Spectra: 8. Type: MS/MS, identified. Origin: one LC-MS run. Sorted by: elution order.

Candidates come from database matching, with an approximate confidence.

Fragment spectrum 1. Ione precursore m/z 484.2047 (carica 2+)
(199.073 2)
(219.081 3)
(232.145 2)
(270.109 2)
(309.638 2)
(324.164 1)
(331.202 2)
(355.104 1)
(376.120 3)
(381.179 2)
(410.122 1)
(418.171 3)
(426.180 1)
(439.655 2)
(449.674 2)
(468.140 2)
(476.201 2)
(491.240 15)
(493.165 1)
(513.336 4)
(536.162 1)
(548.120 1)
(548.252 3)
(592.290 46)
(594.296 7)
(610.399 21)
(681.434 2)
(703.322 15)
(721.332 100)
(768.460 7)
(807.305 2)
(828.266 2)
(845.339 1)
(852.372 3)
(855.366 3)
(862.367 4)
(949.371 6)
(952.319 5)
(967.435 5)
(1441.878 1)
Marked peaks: 232.145 y2 +GR; 491.240 y4 +C[Carbamidomethyl]V; 592.290 y5 +T; 721.332 y6 +E; 852.372 y7 +M; 376.120 b3 +DME; 703.322 y6-H2O; 418.171 y7-NH3++; 219.081 a2
Best hit: DMETC[Carbamidomethyl]VGR
Assignment confidence: 0.99
Molecular formula: C36H62N12O15S2
Error: +5.1 ppm
Residues whose order the peaks leave open: C5-V6, G7-R8

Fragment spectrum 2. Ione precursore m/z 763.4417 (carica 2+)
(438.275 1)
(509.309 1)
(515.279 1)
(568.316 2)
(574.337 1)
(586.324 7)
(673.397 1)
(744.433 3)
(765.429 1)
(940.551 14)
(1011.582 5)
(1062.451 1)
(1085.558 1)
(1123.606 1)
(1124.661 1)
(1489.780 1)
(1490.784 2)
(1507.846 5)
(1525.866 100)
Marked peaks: 673.397 y6; 744.433 y7 +A; 940.551 y9 +PV; 1011.582 y10 +A; 1124.661 y11 +L; 515.279 b5; 586.324 b6 +A; 568.316 b6-H2O; 765.429 b8-NH3; 1525.866 prec; 438.275 int PVAVA
Best hit: AKDSLAPVAVAVEQK
Assignment confidence: 0.90
Molecular formula: C67H116N18O22
Error: +11.6 ppm
Protein: Phosphoglycerate kinase (AM587_10005329, W2GFK5)
Residues whose order the peaks leave open: A1-S4, P7-V8, V10-K15

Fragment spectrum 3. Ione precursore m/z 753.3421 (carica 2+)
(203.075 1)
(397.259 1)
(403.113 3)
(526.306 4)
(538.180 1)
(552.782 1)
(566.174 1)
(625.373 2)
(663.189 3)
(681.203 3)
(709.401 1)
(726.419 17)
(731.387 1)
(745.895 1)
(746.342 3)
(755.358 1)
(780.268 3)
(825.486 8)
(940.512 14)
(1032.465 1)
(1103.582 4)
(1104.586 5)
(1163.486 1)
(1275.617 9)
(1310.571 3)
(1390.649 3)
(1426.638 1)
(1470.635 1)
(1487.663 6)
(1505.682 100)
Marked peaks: 397.259 y3 +HLK; 526.306 y4 +E; 625.373 y5 +V; 726.419 y6 +T; 825.486 y7 +V; 940.512 y8 +D; 1103.582 y9 +Y; 1275.617 y11 +GD; 1390.649 y12 +D; 403.113 b4; 566.174 b5 +Y; 681.203 b6 +D; 780.268 b7 +V; 709.401 y6-NH3; 663.189 b6-H2O; 538.180 a5; 1505.682 prec; 1104.586 y9 isotope
Best hit: DDGDYDVTVEHLK
Assignment confidence: 0.99
Molecular formula: C64H96N16O26
Error: +1.0 ppm
Residues whose order the peaks leave open: G3-D4, H11-K13

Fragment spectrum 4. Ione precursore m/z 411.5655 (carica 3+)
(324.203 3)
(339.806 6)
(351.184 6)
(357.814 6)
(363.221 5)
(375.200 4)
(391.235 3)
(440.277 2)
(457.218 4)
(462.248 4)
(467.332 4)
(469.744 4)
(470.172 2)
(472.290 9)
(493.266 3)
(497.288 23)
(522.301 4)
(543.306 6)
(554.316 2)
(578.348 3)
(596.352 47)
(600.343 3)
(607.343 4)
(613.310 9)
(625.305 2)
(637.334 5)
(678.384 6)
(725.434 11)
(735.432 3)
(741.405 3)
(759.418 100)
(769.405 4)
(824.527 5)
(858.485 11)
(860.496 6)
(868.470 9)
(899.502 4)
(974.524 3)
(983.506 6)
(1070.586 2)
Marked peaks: 497.288 y5; 596.352 y6 +V; 759.418 y7 +Y; 858.485 y8 +V; 543.306 y10++ +LN; 375.200 b3 +FLN; 637.334 b5 +VY; 457.218 int YVGH
Best hit: FLNVYVGHGVK
Assignment confidence: 0.99
Molecular formula: C59H89N15O14
Error: +2.7 ppm
Residues whose order the peaks leave open: L2-N3, G7-K11

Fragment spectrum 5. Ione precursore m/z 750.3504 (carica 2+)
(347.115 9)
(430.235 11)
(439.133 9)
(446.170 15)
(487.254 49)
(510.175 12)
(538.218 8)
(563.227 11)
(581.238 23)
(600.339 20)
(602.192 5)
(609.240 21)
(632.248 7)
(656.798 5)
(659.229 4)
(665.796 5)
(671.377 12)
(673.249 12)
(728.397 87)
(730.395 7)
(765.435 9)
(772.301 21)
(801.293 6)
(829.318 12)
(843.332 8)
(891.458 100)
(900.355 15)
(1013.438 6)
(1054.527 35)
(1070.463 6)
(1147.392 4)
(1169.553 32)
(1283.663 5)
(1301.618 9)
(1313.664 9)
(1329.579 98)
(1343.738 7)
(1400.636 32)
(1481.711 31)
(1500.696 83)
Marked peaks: 430.235 y4; 487.254 y5 +G; 600.339 y6 +L; 671.377 y7 +A; 728.397 y8 +G; 891.458 y9 +Y; 1054.527 y10 +Y; 1169.553 y11 +D; 1329.579 y12 +C[Carbamidomethyl]; 1400.636 y13 +A; 446.170 b4; 609.240 b5 +Y; 772.301 b6 +Y; 829.318 b7 +G; 900.355 b8 +A; 1013.438 b9 +L; 1070.463 b10 +G; 581.238 a5; 439.133 int C[Carbamidomethyl]DY; 602.192 int C[Carbamidomethyl]DYY
Best hit: VAC[Carbamidomethyl]DYYGALGPADK
Assignment confidence: 0.99
Molecular formula: C66H98N16O22S
Error: +6.7 ppm
Residues whose order the peaks leave open: P11-K14

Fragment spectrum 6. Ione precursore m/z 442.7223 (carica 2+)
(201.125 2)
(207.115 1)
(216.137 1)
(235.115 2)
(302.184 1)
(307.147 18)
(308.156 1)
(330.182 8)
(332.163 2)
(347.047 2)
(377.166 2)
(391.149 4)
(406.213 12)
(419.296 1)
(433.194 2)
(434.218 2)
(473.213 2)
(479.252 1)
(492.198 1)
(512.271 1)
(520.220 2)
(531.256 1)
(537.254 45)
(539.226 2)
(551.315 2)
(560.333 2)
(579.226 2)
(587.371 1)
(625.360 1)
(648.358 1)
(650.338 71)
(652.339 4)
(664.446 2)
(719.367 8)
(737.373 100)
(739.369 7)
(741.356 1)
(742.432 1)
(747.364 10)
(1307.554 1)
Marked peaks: 307.147 y2 +C[Carbamidomethyl]K; 406.213 y3 +V; 537.254 y4 +M; 650.338 y5 +I; 737.373 y6 +S; 719.367 y6-H2O; 330.182 b3-H2O; 207.115 a2; 201.125 int SI; 332.163 int SIM; 391.149 int MVC[Carbamidomethyl]
Best hit: FSIMVC[Carbamidomethyl]K
Assignment confidence: 0.99
Molecular formula: C39H65N9O10S2
Error: +0.5 ppm
Residues whose order the peaks leave open: C6-K7

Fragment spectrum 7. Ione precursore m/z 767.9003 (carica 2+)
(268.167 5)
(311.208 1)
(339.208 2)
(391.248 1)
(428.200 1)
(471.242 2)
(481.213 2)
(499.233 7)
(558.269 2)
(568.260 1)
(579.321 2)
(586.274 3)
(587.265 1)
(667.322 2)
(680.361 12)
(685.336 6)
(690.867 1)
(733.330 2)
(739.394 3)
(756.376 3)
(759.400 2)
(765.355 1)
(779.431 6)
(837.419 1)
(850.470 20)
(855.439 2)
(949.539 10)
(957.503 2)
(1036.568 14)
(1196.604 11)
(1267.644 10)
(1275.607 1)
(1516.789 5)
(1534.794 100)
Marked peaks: 579.321 y5; 680.361 y6 +T; 779.431 y7 +V; 850.470 y8 +A; 949.539 y9 +V; 1036.568 y10 +S; 1196.604 y11 +C[Carbamidomethyl]; 1267.644 y12 +A; 690.867 y13++ +I; 739.394 y14++ +P; 268.167 b3 +GPI; 339.208 b4 +A; 499.233 b5 +C[Carbamidomethyl]; 586.274 b6 +S; 685.336 b7 +V; 756.376 b8 +A; 855.439 b9 +V; 1275.607 b13; 568.260 b6-H2O; 667.322 b7-H2O; 837.419 b9-H2O; 311.208 a4; 471.242 a5; 558.269 a6; 759.400 prec-NH3++; 1534.794 prec
Best hit: GPIAC[Carbamidomethyl]SVAVTDGFLK
Assignment confidence: 0.99
Molecular formula: C68H111N17O21S
Error: -0.0 ppm
Residues whose order the peaks leave open: D11-F13, L14-K15

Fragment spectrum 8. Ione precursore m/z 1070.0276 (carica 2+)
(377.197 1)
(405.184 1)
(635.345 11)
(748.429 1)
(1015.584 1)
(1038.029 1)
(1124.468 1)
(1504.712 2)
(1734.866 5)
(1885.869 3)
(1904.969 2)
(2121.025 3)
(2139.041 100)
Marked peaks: 635.345 y5; 748.429 y6 +I; 1015.584 y9 +GPI; 1734.866 y15; 1904.969 y17 +GL; 405.184 b4; 1124.468 b10; 1504.712 b14; 1038.029 prec-CH4SO++; 2139.041 prec
Best hit: SM[Oxidation]GLPTDQYDGPIIPDYIK
Assignment confidence: 0.90
Molecular formula: C96H147N21O32S
Error: +7.7 ppm
Protein: NADH dehydrogenase [ubiquinone] 1 alpha subcomplex subunit 3 (L914_00937, W2HLZ9)
Residues whose order the peaks leave open: S1-M2, G3-L4, P5-D10, G11-I13, P15-K19

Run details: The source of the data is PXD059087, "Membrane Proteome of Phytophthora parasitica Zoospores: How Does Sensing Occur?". The specimen is from Phytophthora nicotianae. Recorded for this sample: material: zoospore flagella membrane fraction; time: zoospore stage; medium: V8 liquid medium, then 2% water agar for 7 days, zoospores released in water; extract: membrane-enriched (Mem-PER), SDS-PAGE gel band in-gel tryptic digest. Proteins were cut into peptides with trypsin. For these measurements the instrument was timsTOF Pro.